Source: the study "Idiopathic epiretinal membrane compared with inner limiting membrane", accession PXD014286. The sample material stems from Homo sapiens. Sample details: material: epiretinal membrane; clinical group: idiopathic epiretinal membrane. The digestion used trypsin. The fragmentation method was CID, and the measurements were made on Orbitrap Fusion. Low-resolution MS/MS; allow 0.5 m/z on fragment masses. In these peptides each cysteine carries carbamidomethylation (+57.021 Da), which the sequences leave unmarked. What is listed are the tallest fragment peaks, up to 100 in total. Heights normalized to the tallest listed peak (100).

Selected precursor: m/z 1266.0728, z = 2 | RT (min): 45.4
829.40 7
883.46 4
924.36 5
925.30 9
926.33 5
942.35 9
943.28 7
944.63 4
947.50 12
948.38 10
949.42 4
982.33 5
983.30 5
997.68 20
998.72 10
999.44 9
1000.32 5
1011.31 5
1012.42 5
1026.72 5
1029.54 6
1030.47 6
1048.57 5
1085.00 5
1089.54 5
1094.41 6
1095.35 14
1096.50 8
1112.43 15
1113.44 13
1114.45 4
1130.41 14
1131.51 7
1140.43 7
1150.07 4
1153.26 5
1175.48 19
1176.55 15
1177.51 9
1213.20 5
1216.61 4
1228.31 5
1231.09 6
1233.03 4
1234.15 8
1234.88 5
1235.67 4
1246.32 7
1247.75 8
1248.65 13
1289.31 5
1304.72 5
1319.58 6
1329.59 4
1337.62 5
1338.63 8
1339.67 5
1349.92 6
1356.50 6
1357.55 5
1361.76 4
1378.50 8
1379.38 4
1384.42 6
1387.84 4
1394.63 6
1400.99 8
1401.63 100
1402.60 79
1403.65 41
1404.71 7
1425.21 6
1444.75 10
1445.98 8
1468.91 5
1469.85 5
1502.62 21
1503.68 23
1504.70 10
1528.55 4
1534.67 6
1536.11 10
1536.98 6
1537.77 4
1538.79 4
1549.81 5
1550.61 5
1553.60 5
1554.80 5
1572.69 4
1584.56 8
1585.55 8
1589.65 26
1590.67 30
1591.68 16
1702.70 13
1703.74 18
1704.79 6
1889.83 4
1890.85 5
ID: NDYSYWLSTPEPMPMSM[+15.9949]QPLK (45%) / NDYSYWLSTPEPMPM[+15.9949]SMQPLK (40%)
The doubt is over which residue is modified.
Neutral mass: 2530.131 Da
Peak annotations for the leading candidate: y(12) (1401.63), y(12) 13C (1402.60), y(14) 13C (1590.67), y(14) (1589.65), y(13) 13C (1503.68), y(13) (1502.62), y(10) (1175.48), y(10) 13C (1176.55), b(9)-H2O (1112.43), b(9) (1130.41), y(15) (1702.70), y(8) (947.50), b(7) (942.35), b(7)-NH3 (925.30), b(13) (1584.56), b(13) 13C (1585.55), b(9) 13C (1131.51), b(6) (829.40), b(7) 13C (943.28), b(11) (1356.50), b(8)-NH3 (1012.42), b(8)-H2O (1011.31), b(7)-H2O (924.36), b(11) 13C (1357.55), b(7)-NH3 13C (926.33), y(14)-NH3 (1572.69)